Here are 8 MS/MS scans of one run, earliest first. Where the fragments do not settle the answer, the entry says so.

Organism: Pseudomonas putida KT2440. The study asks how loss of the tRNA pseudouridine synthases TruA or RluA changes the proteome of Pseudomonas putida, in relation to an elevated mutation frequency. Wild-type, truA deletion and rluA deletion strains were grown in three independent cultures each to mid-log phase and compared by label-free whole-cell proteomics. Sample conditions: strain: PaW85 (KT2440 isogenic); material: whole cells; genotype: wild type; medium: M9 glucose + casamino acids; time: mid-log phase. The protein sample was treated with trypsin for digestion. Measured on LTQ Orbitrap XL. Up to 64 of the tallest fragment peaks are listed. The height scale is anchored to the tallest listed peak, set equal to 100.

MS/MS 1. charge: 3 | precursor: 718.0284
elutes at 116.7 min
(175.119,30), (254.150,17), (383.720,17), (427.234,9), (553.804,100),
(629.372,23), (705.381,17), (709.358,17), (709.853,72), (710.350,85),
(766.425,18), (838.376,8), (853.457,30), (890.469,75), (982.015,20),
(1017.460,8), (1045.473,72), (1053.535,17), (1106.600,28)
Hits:
1. GMC[Carbamidomethyl]C[Carbamidomethyl]LRPGIPGVSHNIQVR at M+1 (confidence 90%)
Modified residues: carbamidomethylation on C3 and carbamidomethylation on C4
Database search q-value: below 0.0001
Protein: Polyphosphate kinase (ppk, Q88CG4)
Fragment matches: y1+ = 175.119, internal-PGV = 254.150, y6++ = 383.720, y7++ = 427.234, y10++ = 553.804, y5+ = 629.372, y6+ = 766.425, y7+ = 853.457, y17++ = 982.015, b9+ = 1045.473, y10+ = 1106.600

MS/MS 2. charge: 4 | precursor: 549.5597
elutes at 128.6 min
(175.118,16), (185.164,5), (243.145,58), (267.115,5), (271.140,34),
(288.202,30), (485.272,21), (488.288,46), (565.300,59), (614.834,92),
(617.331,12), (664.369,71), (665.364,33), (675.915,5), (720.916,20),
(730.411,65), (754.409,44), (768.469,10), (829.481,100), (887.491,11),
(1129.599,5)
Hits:
1. DLKGAPTALVVNQENKVELR at M+1 (confidence 90%)
Modified residues: none
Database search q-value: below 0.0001
Protein: Probable efflux pump periplasmic linker TtgA (ttgA, Q88N30)
Fragment matches: y1+ = 175.118, internal-NK = 243.145, y2+ = 288.202, b5+ = 485.272, y9++ = 565.300, y10++ = 614.834, y11++ = 664.369, b7-H2O+ = 665.364, y12++ = 720.916, b8+ = 754.409, y7+ = 887.491, y9+ = 1129.599

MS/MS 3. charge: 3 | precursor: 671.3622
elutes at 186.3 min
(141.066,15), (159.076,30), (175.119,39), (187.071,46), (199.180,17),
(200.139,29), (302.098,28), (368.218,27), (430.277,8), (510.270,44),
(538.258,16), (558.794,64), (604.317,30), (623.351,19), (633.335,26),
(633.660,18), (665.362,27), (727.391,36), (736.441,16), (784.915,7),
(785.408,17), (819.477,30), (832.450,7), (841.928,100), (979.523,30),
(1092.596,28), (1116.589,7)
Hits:
1. GEDAPLVHVSGEYLLIAAR at M+2 (confidence 90%)
Modified residues: none
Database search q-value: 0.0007
Protein: Recombination-associated protein RdgC (rdgC, Q88M72)
Fragment matches: a2+ = 159.076, y1+ = 175.119, b2+ = 187.071, b3+ = 302.098, y4+ = 430.277, y15++ = 819.477, y10+ = 1092.596

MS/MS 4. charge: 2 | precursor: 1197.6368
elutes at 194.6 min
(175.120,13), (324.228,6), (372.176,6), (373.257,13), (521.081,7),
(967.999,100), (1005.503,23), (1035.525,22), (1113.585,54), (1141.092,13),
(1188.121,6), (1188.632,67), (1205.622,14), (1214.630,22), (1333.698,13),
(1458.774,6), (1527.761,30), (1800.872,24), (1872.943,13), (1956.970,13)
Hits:
1. LPILGVC[Carbamidomethyl]LGHQSIGQAFGGDVVR at M+1 (confidence 90%)
Modified residues: carbamidomethylation on C7
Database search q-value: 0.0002
Fragment matches: y1+ = 175.120, b3+ = 324.228, y3+ = 373.257, y10+ = 1005.503, y20++ = 1035.525, precursor-H2O++ = 1188.121, precursor-NH3++ = 1188.632, y12+ = 1205.622, y13+ = 1333.698, y15+ = 1527.761, y17+ = 1800.872, y19+ = 1956.970

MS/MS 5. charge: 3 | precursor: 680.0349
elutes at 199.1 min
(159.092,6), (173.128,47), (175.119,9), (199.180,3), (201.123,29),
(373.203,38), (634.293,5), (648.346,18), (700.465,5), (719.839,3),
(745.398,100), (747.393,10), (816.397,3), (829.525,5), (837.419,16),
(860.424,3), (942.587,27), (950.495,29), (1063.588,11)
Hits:
1. KYGPYDLIIIDPPTFQR at M+2 (confidence 90%)
Modified residues: none
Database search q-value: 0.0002
Protein: S-adenosylmethionine-dependent methyltransferase domain-containing protein (PP_4306, Q88EZ4)
Fragment matches: y1+ = 175.119, y6++ = 373.203, y5+ = 648.346, y6+ = 745.398, b7+ = 837.419, y7+ = 860.424, b8+ = 950.495, b9+ = 1063.588

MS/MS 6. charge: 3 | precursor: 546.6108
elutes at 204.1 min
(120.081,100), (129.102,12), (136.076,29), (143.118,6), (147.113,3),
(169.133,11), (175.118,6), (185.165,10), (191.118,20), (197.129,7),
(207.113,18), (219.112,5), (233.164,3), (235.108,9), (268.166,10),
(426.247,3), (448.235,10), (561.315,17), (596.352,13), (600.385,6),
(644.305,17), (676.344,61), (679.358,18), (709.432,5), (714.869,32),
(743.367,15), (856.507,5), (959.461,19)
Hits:
1. AFPVAFNDVDLC[Carbamidomethyl]LR at M+1 (confidence 90%)
Modified residues: carbamidomethylation on C12
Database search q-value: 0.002
Protein: Glycosyl transferase, group 2 family protein (PP_1792, Q88LY4)
Fragment matches: F immonium = 120.081, internal-PV-CO = 169.133, y1+ = 175.118, a2+ = 191.118, internal-PV = 197.129, b2+ = 219.112, internal-PVA = 268.166, y3+ = 448.235, y4+ = 561.315, internal-PVAFND = 644.305, y5+ = 676.344

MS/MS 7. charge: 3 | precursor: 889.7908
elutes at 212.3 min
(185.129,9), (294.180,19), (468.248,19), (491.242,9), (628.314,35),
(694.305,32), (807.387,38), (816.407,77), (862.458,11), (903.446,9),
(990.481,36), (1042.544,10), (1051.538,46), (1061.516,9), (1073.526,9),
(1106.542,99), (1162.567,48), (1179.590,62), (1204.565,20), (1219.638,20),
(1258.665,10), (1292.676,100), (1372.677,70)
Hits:
1. IDLPAGPAQ[Deamidated]TVMVPLTASSPLDQGMR at M+1 (confidence 55%)
2. IDLPAGPAQTVMVPLTASSPLDQGMR at M+2 (confidence 35%)
A deamidated peptide is hard to tell from a heavier isotope of the unmodified one.
Protein: Hydrolase (PP_1126, Q88NS8)
Fragment matches (top candidate): y4+ = 491.242, y7+ = 816.407, y8+ = 903.446, y9+ = 990.481, y10+ = 1061.516, y11+ = 1162.567, y24++ = 1219.638

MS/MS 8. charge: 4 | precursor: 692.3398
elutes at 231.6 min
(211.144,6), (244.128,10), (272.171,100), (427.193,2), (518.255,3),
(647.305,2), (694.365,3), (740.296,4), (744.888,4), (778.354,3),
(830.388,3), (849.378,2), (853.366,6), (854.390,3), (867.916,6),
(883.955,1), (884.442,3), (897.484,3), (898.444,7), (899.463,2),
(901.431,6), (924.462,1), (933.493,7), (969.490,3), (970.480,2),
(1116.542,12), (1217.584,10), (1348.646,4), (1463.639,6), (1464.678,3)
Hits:
1. TAAIEASADALDM[Oxidation]TFAPMVDIARDPR at M+2 (confidence 55%)
2. something else (confidence 45%)
Fragment matches: b3+ = 244.128, y2+ = 272.171, y12++ = 694.365, y13++ = 744.888, b9+ = 830.388, b10+ = 901.431